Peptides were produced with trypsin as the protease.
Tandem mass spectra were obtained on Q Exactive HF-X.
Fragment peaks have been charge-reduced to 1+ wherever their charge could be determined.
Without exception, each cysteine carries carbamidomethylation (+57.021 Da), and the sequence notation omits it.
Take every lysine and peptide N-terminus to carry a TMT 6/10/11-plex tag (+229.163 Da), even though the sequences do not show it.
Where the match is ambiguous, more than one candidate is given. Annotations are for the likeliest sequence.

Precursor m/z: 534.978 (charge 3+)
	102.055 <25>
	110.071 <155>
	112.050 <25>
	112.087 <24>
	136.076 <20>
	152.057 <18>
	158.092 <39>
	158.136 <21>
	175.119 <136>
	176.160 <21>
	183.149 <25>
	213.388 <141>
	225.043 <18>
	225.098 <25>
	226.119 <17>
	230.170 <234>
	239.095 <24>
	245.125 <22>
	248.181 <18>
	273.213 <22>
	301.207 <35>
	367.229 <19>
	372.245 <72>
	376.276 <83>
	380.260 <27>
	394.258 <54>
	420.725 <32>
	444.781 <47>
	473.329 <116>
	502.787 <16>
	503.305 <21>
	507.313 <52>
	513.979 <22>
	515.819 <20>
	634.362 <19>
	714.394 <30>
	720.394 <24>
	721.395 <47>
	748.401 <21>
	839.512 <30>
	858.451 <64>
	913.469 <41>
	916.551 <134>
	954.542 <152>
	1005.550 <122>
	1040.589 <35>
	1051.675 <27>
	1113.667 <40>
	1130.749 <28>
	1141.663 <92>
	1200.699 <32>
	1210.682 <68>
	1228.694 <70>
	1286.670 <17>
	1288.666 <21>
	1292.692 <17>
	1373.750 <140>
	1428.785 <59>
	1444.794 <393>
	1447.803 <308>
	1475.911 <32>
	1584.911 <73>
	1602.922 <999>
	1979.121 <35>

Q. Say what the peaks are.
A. y1 = 175.119; b1 = 301.207; b3++ = 394.258; b4 = 916.551; b6 = 1141.663; b7 = 1228.694; y1-NH3 = 158.092; y2-NH3 = 245.125; b7-H2O = 1210.682; a1 = 273.213; a6 = 1113.667; a7 = 1200.699; precursor = 1602.922; Imm-E = 102.055; Imm-R-NH3 = 112.087; intact tag = 230.170

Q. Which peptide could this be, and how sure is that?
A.
#1 AKEEPQSISR 99%

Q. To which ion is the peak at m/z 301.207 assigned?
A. m/z 301.207 is b1: the first residue (A), charge 1+.

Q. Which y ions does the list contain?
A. y1.